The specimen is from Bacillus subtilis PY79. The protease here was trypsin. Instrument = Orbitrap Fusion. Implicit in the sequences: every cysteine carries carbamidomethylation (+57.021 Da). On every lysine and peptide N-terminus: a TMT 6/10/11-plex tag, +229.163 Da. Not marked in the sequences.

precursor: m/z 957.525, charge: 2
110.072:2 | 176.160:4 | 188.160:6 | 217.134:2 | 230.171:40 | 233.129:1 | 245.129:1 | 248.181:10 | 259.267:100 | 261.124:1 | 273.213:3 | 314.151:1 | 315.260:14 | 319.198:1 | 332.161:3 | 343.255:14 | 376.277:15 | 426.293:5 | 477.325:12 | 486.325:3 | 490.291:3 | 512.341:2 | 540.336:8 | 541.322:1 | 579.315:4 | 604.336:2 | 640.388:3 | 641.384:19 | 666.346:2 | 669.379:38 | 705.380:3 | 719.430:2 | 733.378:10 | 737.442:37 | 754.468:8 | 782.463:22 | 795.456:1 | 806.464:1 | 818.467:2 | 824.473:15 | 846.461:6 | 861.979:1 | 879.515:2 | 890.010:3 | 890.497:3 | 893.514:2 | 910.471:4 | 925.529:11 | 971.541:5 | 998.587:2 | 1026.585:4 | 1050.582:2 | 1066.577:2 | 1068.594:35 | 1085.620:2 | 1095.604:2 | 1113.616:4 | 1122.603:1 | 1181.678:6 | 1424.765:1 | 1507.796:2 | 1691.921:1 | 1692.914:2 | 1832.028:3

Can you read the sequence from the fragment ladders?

The neutral mass is 1913.035 Da for the 2+ precursor at m/z 957.525.

y series from the C-terminal end, starting value H2O + H+ (19.018):
y1 376.277: +357.259 = K(+229.16)
y2 477.325: +101.048 = T
y3 640.388: +163.063 = Y
y4 737.442: +97.054 = P
y5 824.473: +87.031 = S
y6 971.541: +147.068 = F
y7 1068.594: +97.053 = P
y8 1181.678: +113.084 = L/I
y10 1424.765: +243.087 = possibly D + Q, or E + N, or G + W (order not shown)
Final y -> MH+: 489.28 = possibly L/I + M(+15.99), or P + Y, after taking off the terminal +229.16 (order not shown)

b series read N-terminus first; origin at a proton (1.007):
b1 343.255: +342.248 = L/I with the terminal +229.16
b2 490.291: +147.036 = M(+15.99)
b3 604.336: +114.045 = N
b4 733.378: +129.042 = E
b5 846.461: +113.083 = L/I

For the matched peptide, LM(ox)NELPFSPYTK, the calculated mass is 1913.037 Da. Telling L from I takes more than these masses.

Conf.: 99%
Interpreted peaks: 230.17 -> intact tag, 669.38 -> b4-CH4SO, 737.44 -> y4, 1068.59 -> y7, 782.46 -> b5-CH4SO, 824.47 -> y5, 376.28 -> y1, 343.26 -> b1, 315.26 -> a1, 477.33 -> y2, 925.53 -> p-CH4SO++, 733.38 -> b4, 540.34 -> b3-CH4SO, 1181.68 -> y8, 846.46 -> b5, 426.29 -> b2-CH4SO, 971.54 -> y6, 1026.59 -> b7-CH4SO, 1113.62 -> b8-CH4SO, 705.38 -> a4, 332.16 -> internal PFS, 640.39 -> y3, 490.29 -> b2, 1050.58 -> y7-H2O, 604.34 -> b3, 818.47 -> a5, 879.52 -> b6-CH4SO, 1507.80 -> y11-CH4SO, 719.43 -> y4-H2O, 806.46 -> y5-H2O, 314.15 -> internal PFS-H2O, 1424.77 -> y10